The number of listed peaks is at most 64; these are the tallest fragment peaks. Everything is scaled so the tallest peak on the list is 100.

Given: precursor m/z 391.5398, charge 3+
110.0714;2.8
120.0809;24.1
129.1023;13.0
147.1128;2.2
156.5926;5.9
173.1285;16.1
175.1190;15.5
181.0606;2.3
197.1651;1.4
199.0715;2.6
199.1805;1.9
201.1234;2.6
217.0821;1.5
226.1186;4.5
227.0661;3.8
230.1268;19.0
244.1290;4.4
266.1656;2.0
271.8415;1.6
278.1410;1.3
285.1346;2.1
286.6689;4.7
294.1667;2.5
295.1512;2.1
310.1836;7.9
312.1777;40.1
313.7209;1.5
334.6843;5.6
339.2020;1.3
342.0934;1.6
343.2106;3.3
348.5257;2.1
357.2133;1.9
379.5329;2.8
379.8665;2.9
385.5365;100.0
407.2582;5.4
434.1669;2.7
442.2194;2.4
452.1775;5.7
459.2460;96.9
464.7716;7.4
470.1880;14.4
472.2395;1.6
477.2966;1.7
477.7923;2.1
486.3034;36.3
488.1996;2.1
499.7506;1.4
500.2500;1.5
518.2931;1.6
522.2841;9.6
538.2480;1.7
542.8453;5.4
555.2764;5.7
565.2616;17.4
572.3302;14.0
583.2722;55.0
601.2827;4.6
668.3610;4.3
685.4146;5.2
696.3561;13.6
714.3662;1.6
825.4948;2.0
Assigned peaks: 175.1190 (y(1) +R), 312.1777 (y(2) +H), 156.5926 (y(2)++), 459.2460 (y(3) +F), 230.1268 (y(3)++), 572.3302 (y(4) +I), 286.6689 (y(4)++), 685.4146 (y(5) +L), 343.2106 (y(5)++), 407.2582 (y(6)++ +K), 271.8415 (y(6)+++), 464.7716 (y(7)++ +D), 310.1836 (y(7)+++), 522.2841 (y(8)++ +D), 348.5257 (y(8)+++), 488.1996 (b(4)), 601.2827 (b(5) +L), 714.3662 (b(6) +I), 499.7506 (b(8)++ +FH), 294.1667 (y(2)-H2O), 295.1512 (y(2)-NH3), 442.2194 (y(3)-NH3), 227.0661 (b(2)-H2O), 342.0934 (b(3)-H2O), 470.1880 (b(4)-H2O), 583.2722 (b(5)-H2O), 696.3561 (b(6)-H2O), 217.0821 (a(2)), 385.5365 (parent-H2O+++), 244.1290 (internal DK), 285.1346 (internal FH), 357.2133 (internal DKL), 472.2395 (internal DDKL), 110.0714 (imm H), 120.0809 (imm F), 500.2500 (b(8)++ isotope)
Best hit: EDDKLIFHR
Match confidence: 99%
Modifications: none; Formula: C52H81N15O16; Calculated mass: 1171.5986 Da; Error: -0.9 ppm; Share of listed intensity explained: 76%; Backbone bonds with an ion: 8 of 8; Neutral mass: 1171.598 Da; Residues whose order the peaks leave open: none

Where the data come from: Sample conditions: run type: standard. The experiment used HCD for fragmentation. Origin: chemical peptide synthesis.